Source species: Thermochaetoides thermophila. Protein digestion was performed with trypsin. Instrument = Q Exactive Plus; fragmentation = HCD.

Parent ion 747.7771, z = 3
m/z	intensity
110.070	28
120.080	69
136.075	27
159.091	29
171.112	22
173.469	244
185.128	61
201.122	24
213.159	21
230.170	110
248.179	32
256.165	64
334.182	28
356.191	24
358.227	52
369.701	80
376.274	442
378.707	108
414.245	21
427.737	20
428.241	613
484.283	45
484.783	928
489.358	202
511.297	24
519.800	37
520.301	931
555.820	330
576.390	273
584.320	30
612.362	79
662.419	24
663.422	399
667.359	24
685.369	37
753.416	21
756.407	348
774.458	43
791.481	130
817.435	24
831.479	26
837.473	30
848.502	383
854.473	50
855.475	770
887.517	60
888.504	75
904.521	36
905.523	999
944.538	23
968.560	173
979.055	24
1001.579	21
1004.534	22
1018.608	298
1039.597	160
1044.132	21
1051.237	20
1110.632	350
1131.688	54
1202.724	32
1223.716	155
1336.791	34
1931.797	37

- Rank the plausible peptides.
  - [TMT6plex]-QPETAVLAALLGGQSSIK[TMT6plex], probability 99%

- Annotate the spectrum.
  171.112 [int. AV], 185.128 [int. LA], 201.122 [int. SI], 213.159 [int. VL], 230.170 [whole tag], 256.165 [int. LAA], 356.191 [int. LGGQ], 358.227 [b1+], 376.274 [y1+], 489.358 [y2+], 576.390 [y3+], 584.320 [b3+], 663.422 [y4+], 667.359 [b4-H2O+], 685.369 [b4+], 756.407 [b5+], 774.458 [y5-NH3+], 791.481 [y5+], 831.479 [y6-NH3+], 848.502 [y6+], 855.475 [b6+], 887.517 [y7-H2O+], 888.504 [y7-NH3+], 905.523 [y7+], 968.560 [b7+], 1001.579 [y8-NH3+], 1018.608 [y8+], 1039.597 [b8+], 1110.632 [b9+], 1131.688 [y9+], 1202.724 [y10+], 1223.716 [b10+], 1336.791 [b11+]

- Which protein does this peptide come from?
  Cytochrome b-c1 complex subunit 2, mitochondrial (CTHT_0007240, G0RYM7, Chaetomium thermophilum), residues 284 to 301.

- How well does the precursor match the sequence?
  Referenced to the computed m/z of 747.7788, the error is -2.3 ppm.

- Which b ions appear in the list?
  b1, b3, b4, b5, b6, b7, b8, b9, b10 and b11.